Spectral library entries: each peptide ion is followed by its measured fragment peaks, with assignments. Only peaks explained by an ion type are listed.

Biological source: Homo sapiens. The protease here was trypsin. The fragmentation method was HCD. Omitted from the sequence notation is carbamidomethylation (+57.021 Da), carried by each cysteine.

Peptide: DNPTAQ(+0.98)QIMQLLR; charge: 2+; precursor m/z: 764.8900
171.11/22 [int PT-CO]
175.12/65 [y1]
181.10/16 [int PT-H2O]
199.11/21 [int PT]
230.08/27 [b2]
242.15/15 [int QI]
288.20/17 [y2]
401.29/23 [y3]
481.20/19 [b5-H2O]
641.35/16 [y11-H2O(2+)]
650.36/90 [y11(2+)]
660.38/100 [y5]
773.47/54 [y6]
901.53/54 [y7]
1030.57/70 [y8]
1101.61/66 [y9]
1202.65/23 [y10]
Posterior probability: 98%

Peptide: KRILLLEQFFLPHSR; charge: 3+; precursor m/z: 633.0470
120.08/23 [imm F]
175.12/4 [y1]
199.18/5 [int IL-CO]
200.11/2 [y3(2+)]
227.18/7 [int IL]
235.12/7 [int PH]
240.10/5 [int EQ-H2O]
248.64/17 [y4(2+)]
258.11/2 [int EQ]
262.15/6 [y2]
267.15/2 [int FF-CO]
295.15/2 [int FF]
305.18/2 [y5(2+)]
369.28/5 [b6(2+)]
371.19/2 [int LEQ]
399.21/7 [y3]
424.79/2 [b7-H2O(2+)]
433.80/6 [b7(2+)]
478.25/2 [y4-H2O]
479.24/4 [y4-NH3]
488.82/2 [b8-H2O(2+)]
489.31/2 [b8-NH3(2+)]
496.27/100 [y4]
497.83/14 [b8(2+)]
507.27/2 [y8-H2O(2+)]
511.38/5 [b4]
562.36/4 [b9-H2O(2+)]
571.36/10 [b9(2+)]
596.47/6 [a5]
609.35/27 [y5]
624.46/13 [b5]
636.39/2 [b10-NH3(2+)]
644.90/5 [b10(2+)]
645.40/5 [b10(2+) M+1]
701.43/2 [b11(2+)]
709.55/5 [a6]
737.54/12 [b6]
756.42/45 [y6]
838.59/2 [a7]
866.59/16 [b7]
903.49/28 [y7]
994.64/13 [b8]
1014.52/2 [y8-NH3]
1031.55/7 [y8]
1032.55/7 [y8 M+1]
1113.72/4 [a9]
1141.72/6 [b9]
1160.59/2 [y9]
1288.78/5 [b10]
Posterior probability: 99%

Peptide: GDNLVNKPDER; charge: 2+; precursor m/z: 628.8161
175.12/9 [y1]
243.14/4 [int NK]
259.10/2 [a3]
287.10/18 [b3]
304.16/100 [y2]
342.21/1 [int VNK]
372.19/14 [a4]
382.17/1 [b4-H2O]
400.18/20 [b4]
429.23/4 [y7(2+)]
471.26/5 [a5]
482.23/7 [b5-NH3]
485.77/7 [y8(2+)]
499.25/11 [b5]
516.24/33 [y4]
534.28/1 [y9-NH3(2+)]
534.78/1 [y9-NH3(2+) M+1]
542.79/40 [y9(2+)]
596.27/4 [b6-NH3]
613.30/2 [b6]
619.81/8 [parent-H2O(2+)]
620.30/15 [parent-NH3(2+)]
644.34/10 [y5]
758.38/46 [y6]
840.43/3 [y7-NH3]
857.45/34 [y7]
936.45/1 [b9-NH3]
953.47/58 [b9]
970.53/1 [y8]
Posterior probability: 99%

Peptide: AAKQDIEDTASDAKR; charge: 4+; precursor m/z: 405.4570
115.09/16 [a2]
143.08/12 [b2]
145.10/4 [int TA-CO]
173.09/5 [int TA]
175.12/11 [y1]
187.63/21 [y3(2+)]
189.09/10 [int DT-CO]
199.07/8 [int DT-H2O]
200.14/6 [int AK]
217.08/10 [int DT]
227.07/8 [int ED-H2O]
245.08/6 [int ED]
257.63/16 [b5(2+)]
271.18/3 [b3]
288.66/15 [y5(2+)]
303.21/5 [y2]
314.18/5 [b6(2+)]
324.18/28 [y6(2+)]
365.70/7 [y7-H2O(2+)]
369.19/4 [y10(3+)]
372.19/8 [int KQD]
374.25/15 [y3]
374.70/45 [y7(2+)]
378.70/6 [b7(2+)]
399.24/5 [b4]
401.20/4 [parent-NH3(4+)]
423.21/13 [y8-H2O(2+)]
432.22/100 [y8(2+)]
443.22/5 [int AKQD]
485.27/6 [int KQDI]
487.73/99 [y9-H2O(2+)]
489.28/13 [y4]
492.92/29 [y13(3+)]
496.25/5 [b5-H2O]
496.74/91 [y9(2+)]
514.26/91 [b5]
516.59/25 [y14(3+)]
553.28/4 [y10(2+)]
576.31/49 [y5]
610.32/6 [b6-NH3]
627.35/24 [b6]
647.35/27 [y6]
666.31/4 [y12-NH3(2+)]
666.81/4 [y12-NH3(2+) M+1]
674.82/5 [y12(2+)]
748.40/10 [y7]
Posterior probability: 99%